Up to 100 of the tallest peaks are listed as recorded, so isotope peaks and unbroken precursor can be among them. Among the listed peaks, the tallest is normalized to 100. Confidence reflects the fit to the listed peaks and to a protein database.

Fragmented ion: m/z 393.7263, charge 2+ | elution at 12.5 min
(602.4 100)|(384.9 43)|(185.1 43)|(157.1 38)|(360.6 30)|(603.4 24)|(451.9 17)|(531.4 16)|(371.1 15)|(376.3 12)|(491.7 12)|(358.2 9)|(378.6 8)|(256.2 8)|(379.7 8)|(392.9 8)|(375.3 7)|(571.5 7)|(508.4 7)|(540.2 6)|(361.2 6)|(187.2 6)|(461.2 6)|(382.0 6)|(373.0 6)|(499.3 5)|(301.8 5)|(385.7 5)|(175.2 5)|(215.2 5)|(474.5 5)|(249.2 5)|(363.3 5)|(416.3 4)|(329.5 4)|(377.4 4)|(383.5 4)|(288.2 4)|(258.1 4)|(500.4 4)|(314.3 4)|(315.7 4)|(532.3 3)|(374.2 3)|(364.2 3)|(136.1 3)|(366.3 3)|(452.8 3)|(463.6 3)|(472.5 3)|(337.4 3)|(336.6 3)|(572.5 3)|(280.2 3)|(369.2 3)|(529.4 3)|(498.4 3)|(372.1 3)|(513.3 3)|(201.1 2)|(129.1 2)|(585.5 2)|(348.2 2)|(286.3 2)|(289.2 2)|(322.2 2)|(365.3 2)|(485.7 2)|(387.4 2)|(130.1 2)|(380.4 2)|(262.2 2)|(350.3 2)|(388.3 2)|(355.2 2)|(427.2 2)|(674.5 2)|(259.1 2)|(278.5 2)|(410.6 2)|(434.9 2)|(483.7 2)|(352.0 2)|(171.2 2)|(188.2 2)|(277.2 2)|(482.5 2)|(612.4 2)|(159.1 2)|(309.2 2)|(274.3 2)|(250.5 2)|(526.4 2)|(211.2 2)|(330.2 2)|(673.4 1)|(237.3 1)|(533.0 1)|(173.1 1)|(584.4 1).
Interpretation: ALADQLR [almost certain]
Modifications: none
Backbone bonds with an ion: 6 of 6
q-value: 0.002
Protein: 40S ribosomal protein S8 (Tb08.11J15.560, Q57YL6)
Residues the ladder does not order: none
Annotation:
602.4  y5
384.9  precursor-H2O^2+
185.1  b2
157.1  a2
603.4  y5 iso1
531.4  y4
371.1  b4
358.2  y6^2+
256.2  b3
499.3  b5
175.2  y1
416.3  y3
288.2  y2
532.3  y4 iso1
372.1  b4 iso1
513.3  y4-H2O

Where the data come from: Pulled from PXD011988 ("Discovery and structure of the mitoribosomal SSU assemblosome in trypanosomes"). Organism(s): Trypanosoma brucei brucei TREU927. Sample details: strain: TREU927; material: affinity-purified mitoribosomal small subunit assembly intermediate. Proteolytic enzyme: trypsin. Instrument used: LTQ Orbitrap Elite. Fragment tolerance: 0.5 m/z.